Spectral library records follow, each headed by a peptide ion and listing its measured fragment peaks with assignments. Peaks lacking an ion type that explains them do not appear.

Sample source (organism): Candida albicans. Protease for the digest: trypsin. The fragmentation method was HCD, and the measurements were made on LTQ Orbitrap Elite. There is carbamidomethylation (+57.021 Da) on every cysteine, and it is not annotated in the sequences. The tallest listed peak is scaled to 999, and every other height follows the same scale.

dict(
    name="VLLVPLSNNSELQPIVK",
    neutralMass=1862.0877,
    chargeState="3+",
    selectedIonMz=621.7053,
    mzs=[101.072, 102.056, 129.103, 130.087, 147.114, 169.135, 183.114, 183.150, 185.166, 197.130, 199.182, 201.125, 202.083, 211.146, 213.161, 215.141, 217.083, 227.177, 229.156, 242.151, 243.134, 246.183, 280.167, 298.178, 310.214, 326.246, 397.320, 412.223, 425.316, 456.321, 526.266, 584.382, 697.465, 711.392, 719.903, 826.510, 913.539, 1211.631, 1228.656],
    intensities=[142, 98, 324, 161, 332, 107, 57, 515, 827, 110, 78, 92, 134, 359, 999, 120, 55, 96, 56, 106, 87, 252, 59, 74, 163, 492, 63, 70, 72, 598, 68, 55, 180, 82, 93, 116, 99, 56, 84],
    label=["immonium Q", "immonium E", "y1-H2O", "y1-NH3", "y1", "internal VP-CO", "internal LS-H2O", "internal PL-CO", "a2", "internal VP", "internal LL-CO", "internal LS", "internal SN", "internal PL", "b2", "internal EL-CO", "internal SE", "internal LL", "y2-NH3", "internal LQ", "internal EL", "y2", "internal PLS-H2O", "internal PLS", "internal LVP", "b3", "a4", "internal PLSN", "b4", "y4", "internal PLSNN", "y5", "y6", "y13-NH3^2", "y13^2", "y7", "y8", "y11-NH3", "y11"]
)
Assignment confidence: very high

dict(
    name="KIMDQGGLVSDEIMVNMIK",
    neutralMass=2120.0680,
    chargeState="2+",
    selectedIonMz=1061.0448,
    mzs=[101.072, 101.109, 104.054, 129.103, 130.087, 147.114, 203.123, 214.119, 217.138, 231.117, 242.188, 245.132, 246.092, 260.198, 332.111, 345.162, 373.228, 391.240, 488.258, 505.284, 604.354, 637.310, 693.853, 735.389, 759.376, 843.445, 942.511, 977.522, 1052.542, 1092.544, 1144.557, 1273.612, 1278.658, 1386.701, 1391.732, 1505.779, 1517.742, 1616.818, 1633.828, 1879.883],
    intensities=[203, 89, 209, 999, 128, 360, 118, 142, 114, 105, 108, 102, 168, 269, 107, 222, 212, 203, 478, 532, 249, 191, 147, 250, 111, 265, 284, 142, 112, 93, 108, 237, 312, 194, 91, 274, 191, 220, 125, 92],
    label=["immonium Q", "a1", "immonium M", "y1-H2O", "y1-NH3", "y1", "internal MV-CO", "internal VN", "internal IM-CO", "internal MV", "b2", "internal IM", "internal NM", "y2", "internal SDE", "internal MVN", "b3", "y3", "b4", "y4", "y5", "b12^2", "b13^2", "y6", "b14^2", "b8", "b9", "y8", "precursor-NH3^2", "y9", "b11", "b12", "y11", "b13", "y12", "y14", "b14", "b15", "y15", "y17"]
)
Assignment confidence: very high

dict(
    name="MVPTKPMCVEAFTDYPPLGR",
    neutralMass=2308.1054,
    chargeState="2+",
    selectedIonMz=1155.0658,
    mzs=[104.054, 120.082, 171.114, 175.120, 181.098, 199.109, 203.122, 212.140, 230.151, 231.118, 232.142, 309.194, 327.205, 328.168, 389.134, 426.273, 442.279, 522.306, 539.333, 555.299, 702.397, 715.335, 817.429, 876.909, 918.478, 940.961, 941.463, 1031.008, 1040.013, 1065.543, 1265.624, 1364.694, 1524.725, 1607.734, 1655.759, 1752.818],
    intensities=[30, 58, 138, 59, 29, 331, 172, 45, 236, 105, 34, 103, 999, 34, 61, 29, 50, 65, 277, 32, 578, 28, 51, 53, 59, 98, 134, 26, 344, 86, 107, 58, 74, 32, 36, 756],
    label=["immonium M", "immonium F", "internal LG", "y1", "internal PT-H2O", "internal PT", "a2", "internal TK-H2O", "internal TK", "b2", "y2", "internal PTK-H2O", "internal PTK", "b3", "internal PMC", "internal VPTK", "y4", "y5-NH3", "y5", "internal PTKPM", "y6", "internal PTKPMC", "y7", "y15^2", "y8", "y16^2", "y16^2 13C", "y18-H2O^2", "y18^2", "y9", "y11", "y12", "y13", "b14", "y14", "y15"]
)
Assignment confidence: very high

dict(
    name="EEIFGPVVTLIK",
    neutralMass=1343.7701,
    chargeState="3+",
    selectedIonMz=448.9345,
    mzs=[102.056, 120.082, 129.103, 130.087, 147.114, 187.145, 231.098, 241.083, 259.094, 260.198, 282.182, 296.199, 300.194, 314.209, 354.169, 372.179, 373.284, 385.264, 474.331, 501.236, 548.277, 558.260, 573.401, 576.270, 672.469],
    intensities=[138, 999, 240, 197, 421, 189, 95, 116, 225, 389, 59, 314, 77, 85, 164, 86, 168, 87, 323, 93, 80, 79, 355, 134, 155],
    label=["a1", "immonium F", "y1-H2O", "y1-NH3", "y1", "y3^2", "a2", "b2-H2O", "b2", "y2", "internal VVT-H2O", "internal PVV", "internal VVT", "internal VTL", "b3-H2O", "b3", "y3", "y7^2", "y4", "b4-H2O", "a5", "b5-H2O", "y5", "b5", "y6"]
)
Assignment confidence: very high